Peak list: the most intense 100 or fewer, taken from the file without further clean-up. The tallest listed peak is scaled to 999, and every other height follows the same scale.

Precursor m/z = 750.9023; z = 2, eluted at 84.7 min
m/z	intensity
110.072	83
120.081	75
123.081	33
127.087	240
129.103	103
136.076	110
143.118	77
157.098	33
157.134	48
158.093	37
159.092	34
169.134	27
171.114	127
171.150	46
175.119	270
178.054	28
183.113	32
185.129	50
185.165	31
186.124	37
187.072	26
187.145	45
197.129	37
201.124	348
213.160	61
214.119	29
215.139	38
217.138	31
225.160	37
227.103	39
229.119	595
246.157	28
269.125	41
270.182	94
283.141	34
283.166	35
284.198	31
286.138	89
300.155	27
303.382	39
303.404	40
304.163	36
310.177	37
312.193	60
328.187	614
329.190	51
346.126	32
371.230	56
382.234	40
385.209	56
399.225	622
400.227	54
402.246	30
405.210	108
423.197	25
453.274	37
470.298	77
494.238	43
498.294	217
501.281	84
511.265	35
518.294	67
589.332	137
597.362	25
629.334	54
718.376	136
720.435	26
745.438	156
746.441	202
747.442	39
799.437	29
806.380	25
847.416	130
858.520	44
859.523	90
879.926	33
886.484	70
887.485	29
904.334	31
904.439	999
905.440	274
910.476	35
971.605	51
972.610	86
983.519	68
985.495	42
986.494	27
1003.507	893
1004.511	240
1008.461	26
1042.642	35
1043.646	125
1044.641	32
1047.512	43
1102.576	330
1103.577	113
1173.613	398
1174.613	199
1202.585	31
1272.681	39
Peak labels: 129.103 int. VG-CO, 143.118 int. VA-CO, 157.098 int. VG, 157.134 int. AL-CO, 158.093 y1-NH3, 171.114 int. VA, 175.119 y1, 185.129 int. AL, 185.165 int. LV-CO, 187.072 int. GE, 187.145 int. LT-CO, 197.129 int. LT-H2O, 201.124 a2, 213.160 int. LV, 215.139 int. LT, 229.119 b2, 270.182 int. VAV, 284.198 int. LVA, 286.138 int. VGE, 304.163 y2, 310.177 b3-H2O, 328.187 b3, 329.190 b3 isotope, 371.230 a4, 385.209 int. VVGE, 399.225 b4, 400.227 b4 isotope, 405.210 y3, 470.298 a5, 498.294 b5, 518.294 y4, 589.332 y5, 597.362 b6, 718.376 y6, 847.416 y7, 904.439 y8, 905.440 y8 isotope, 985.495 y9-H2O, 986.494 y9-H2O isotope, 1003.507 y9, 1004.511 y9 isotope, 1102.576 y10, 1103.577 y10 isotope, 1173.613 y11, 1174.613 y11 isotope, 1272.681 y12
What it could be:
  DLVAVVGEEALTER - 0.99
Modifications: none
Elemental formula: C64H109N17O24
Monoisotopic mass: 1499.7831 Da
Mass error: +4.6 ppm
Intensity explained: 74%
Protein: A-type ATP synthase subunit B (atpB, Q6LYE6)
Position in protein: 389-402
Protein's organism: Methanococcus maripaludis
Precursor neutral mass: 1499.790 Da
Residues whose order the peaks leave open: D1-L2

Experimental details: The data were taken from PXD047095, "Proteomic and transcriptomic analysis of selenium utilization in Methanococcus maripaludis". The sample is from Methanococcus maripaludis. Recorded for this sample: strain: JJ (DSM 2067); genome: CP026606; material: cells; medium: McSe medium. Digestion was done with trypsin. For these measurements the instrument was Q Exactive and fragmentation was done by HCD.